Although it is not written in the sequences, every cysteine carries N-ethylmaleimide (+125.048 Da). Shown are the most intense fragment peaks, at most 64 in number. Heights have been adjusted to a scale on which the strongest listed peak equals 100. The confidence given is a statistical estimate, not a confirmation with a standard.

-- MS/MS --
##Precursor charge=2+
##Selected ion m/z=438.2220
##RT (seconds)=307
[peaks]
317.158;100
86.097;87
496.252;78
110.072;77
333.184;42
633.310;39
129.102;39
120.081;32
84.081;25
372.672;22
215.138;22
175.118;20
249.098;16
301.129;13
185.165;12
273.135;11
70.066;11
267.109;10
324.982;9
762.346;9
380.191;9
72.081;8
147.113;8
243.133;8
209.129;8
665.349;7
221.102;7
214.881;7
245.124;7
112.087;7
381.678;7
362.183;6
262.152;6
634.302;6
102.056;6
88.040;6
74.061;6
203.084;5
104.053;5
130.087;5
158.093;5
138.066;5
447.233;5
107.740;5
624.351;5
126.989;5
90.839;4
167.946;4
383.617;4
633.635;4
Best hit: IEHYASR
How sure: very high
Precursor error: -0.3 ppm; Share of listed intensity explained: 71%; Backbone bonds with an ion: 6 of 6; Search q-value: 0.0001; Stretches of unproven order: none
Fragment matches: 175.118 y1+, 262.152 y2+, 333.184 y3+, 496.252 y4+, 633.310 y5+, 317.158 y5++, 762.346 y6+, 381.678 y6++, 243.133 b2+, 380.191 b3+, 158.093 y1-NH3+, 245.124 y2-NH3+, 372.672 y6-H2O++, 362.183 b3-H2O+, 215.138 a2+, 249.098 int(EH-H2O), 267.109 int(EH), 273.135 int(HY-CO), 301.129 int(HY), 86.097 imm. L/I, 102.056 imm. E, 110.072 imm. H, 112.087 imm. R-NH3

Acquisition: Species sampled: Rattus norvegicus. Experimental condition: material: cardiac mitochondria; treatment: ex vivo ischemia-reperfusion; medium: hyperglycemic Krebs-Henseleit buffer. The sample was digested using trypsin. MS/MS acquired on Q Exactive HF.